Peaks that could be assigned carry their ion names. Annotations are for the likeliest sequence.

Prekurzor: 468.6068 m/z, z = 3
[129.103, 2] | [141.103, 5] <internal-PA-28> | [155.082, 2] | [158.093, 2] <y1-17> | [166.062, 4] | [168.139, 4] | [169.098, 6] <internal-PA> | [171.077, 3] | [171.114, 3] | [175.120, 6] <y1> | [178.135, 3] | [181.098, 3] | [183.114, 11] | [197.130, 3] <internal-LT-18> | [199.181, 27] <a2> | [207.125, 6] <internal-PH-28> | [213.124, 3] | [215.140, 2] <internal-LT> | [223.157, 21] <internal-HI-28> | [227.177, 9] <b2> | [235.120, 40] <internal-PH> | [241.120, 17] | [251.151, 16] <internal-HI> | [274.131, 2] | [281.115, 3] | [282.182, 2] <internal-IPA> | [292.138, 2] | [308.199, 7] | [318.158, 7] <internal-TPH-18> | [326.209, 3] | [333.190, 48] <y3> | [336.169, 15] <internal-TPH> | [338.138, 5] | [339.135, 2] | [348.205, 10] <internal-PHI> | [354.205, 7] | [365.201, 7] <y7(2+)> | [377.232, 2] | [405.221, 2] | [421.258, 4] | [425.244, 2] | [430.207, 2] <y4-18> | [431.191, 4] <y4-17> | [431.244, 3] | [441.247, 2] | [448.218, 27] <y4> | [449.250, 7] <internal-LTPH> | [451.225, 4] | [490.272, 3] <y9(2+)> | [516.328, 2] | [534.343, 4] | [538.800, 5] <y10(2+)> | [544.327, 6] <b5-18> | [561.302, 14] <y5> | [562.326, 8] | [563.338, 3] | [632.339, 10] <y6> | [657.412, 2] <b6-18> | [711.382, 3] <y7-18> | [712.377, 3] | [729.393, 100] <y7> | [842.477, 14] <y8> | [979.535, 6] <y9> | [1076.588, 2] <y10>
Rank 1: ILTPHIPALDGTR
Match probability: 99%
Other possibilities: none found
Formula: C63H106N18O18
Calculated mass: 1402.7932 Da
Error: +3.8 ppm
Share of listed intensity explained: 78%
Backbone bonds with an ion: 10 of 12
Species: Homo sapiens
Peptide ends: one end was not made by the enzyme

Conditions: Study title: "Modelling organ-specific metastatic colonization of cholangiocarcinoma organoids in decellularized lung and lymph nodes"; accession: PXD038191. Organism: Homo sapiens. Conditions of this sample: material: decellularized lung tissue. Digest: trypsin. Instrument and fragmentation method: Orbitrap Fusion Lumos, HCD.